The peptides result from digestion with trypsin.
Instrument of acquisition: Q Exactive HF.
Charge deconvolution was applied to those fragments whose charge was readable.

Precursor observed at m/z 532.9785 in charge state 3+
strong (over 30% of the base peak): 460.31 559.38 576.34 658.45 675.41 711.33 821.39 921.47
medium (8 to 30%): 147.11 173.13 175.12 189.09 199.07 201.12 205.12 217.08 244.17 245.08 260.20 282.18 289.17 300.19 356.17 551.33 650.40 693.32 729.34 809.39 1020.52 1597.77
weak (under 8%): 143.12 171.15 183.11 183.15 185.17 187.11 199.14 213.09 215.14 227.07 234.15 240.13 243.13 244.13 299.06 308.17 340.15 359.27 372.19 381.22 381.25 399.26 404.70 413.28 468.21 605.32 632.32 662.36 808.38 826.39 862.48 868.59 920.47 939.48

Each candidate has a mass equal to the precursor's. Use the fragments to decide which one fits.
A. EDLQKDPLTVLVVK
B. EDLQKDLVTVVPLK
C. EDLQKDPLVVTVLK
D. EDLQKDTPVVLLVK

Choose C, EDLQKDPLVVTVLK.

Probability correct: 99%
Marked peaks:
147.11 → y1
171.15 → internal VV-CO
173.13 → internal VT-CO
183.11 → internal VT-H2O
199.14 → internal VV
201.12 → internal VT
213.09 → internal DP
217.08 → a2
227.07 → b2-H2O
244.13 → internal KD
245.08 → b2
260.20 → y2
282.18 → internal VVT-H2O
300.19 → internal VVT
340.15 → b3-H2O
356.17 → b6-H2O 2+
359.27 → y3
372.19 → internal QKD
399.26 → internal VVTV
404.70 → b7-H2O 2+
413.28 → internal LVVT
460.31 → y4
468.21 → b4-H2O
559.38 → y5
658.45 → y6
711.33 → b6-H2O
729.34 → b6
808.38 → b7-H2O
826.39 → b7
868.59 → y8
921.47 → b8-H2O
939.48 → b8